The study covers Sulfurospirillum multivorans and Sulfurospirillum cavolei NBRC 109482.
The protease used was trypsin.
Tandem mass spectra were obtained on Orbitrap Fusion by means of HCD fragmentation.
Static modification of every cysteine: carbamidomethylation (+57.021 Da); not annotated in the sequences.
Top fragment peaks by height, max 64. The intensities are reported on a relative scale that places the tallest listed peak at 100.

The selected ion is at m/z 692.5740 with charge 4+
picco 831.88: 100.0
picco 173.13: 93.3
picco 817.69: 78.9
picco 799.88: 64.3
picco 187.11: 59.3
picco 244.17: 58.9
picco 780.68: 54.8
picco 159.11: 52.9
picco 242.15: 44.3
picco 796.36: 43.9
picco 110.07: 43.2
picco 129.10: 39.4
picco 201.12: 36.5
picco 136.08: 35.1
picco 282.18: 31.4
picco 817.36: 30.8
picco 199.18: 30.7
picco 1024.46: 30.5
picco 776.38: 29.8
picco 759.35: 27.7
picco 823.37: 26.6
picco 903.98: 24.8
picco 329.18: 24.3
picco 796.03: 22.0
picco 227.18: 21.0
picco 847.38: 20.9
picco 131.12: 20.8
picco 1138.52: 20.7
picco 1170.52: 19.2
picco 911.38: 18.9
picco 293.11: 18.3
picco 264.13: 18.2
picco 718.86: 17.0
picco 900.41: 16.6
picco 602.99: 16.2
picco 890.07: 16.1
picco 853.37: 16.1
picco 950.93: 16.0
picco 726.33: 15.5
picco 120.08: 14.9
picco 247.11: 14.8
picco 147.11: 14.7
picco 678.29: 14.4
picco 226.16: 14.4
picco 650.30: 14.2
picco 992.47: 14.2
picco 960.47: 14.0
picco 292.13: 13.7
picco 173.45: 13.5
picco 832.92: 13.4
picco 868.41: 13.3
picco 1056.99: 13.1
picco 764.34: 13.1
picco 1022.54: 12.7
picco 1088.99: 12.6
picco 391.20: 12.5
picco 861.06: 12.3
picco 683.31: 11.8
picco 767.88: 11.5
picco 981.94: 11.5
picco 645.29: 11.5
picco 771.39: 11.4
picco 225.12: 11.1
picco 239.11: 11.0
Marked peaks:
- 147.11: y1
- 244.17: y2
- 391.20: y3
- 650.30: y5
- 764.34: y6
- 911.38: y7
- 1024.46: y8
- 645.29: y10++
- 831.88: y13++
- 900.41: y14++
- 950.93: y15++
- 683.31: y16+++
- 1088.99: y17++
- 726.33: y17+++
- 1170.52: y18++
- 780.68: y18+++
- 823.37: y19+++
- 861.06: y20+++
- 890.07: y21+++
- 187.11: b2
- 129.10: y1-H2O
- 226.16: y2-H2O
- 847.38: y7-CH4SO
- 960.47: y8-CH4SO
- 799.88: y13-CH4SO++
- 868.41: y14-CH4SO++
- 1056.99: y17-CH4SO++
- 1138.52: y18-CH4SO++
- 282.18: b3-H2O
- 159.11: a2
- 173.13: SI-CO internal
- 201.12: SI internal
- 239.11: TH internal
- 242.15: IQ internal
- 264.13: QY-CO internal
- 292.13: QY internal
- 293.11: YE internal
- 329.18: SIQ internal
- 110.07: immonium H
- 120.08: immonium F
- 136.08: immonium Y
Putative IDs:
1. VSIQYEFTHPFEQHLM(ox)NMQM(ox)PK (high, 90%)
2. VSIQYEFTHPFEQHLM(ox)NM(ox)QMPK (very low, 5%)
Mods: oxidation on M16 and oxidation on M20
Molecular formula: C123H183N31O36S3
Share of listed intensity explained: 70%
Bond coverage: 17 of 21
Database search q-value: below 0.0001
Protein: Periplasmic component of nickel/cobalt ECF transporter, NikK (SMUL_1631, A0AA86AMC1)
Measured neutral mass: 2766.267 Da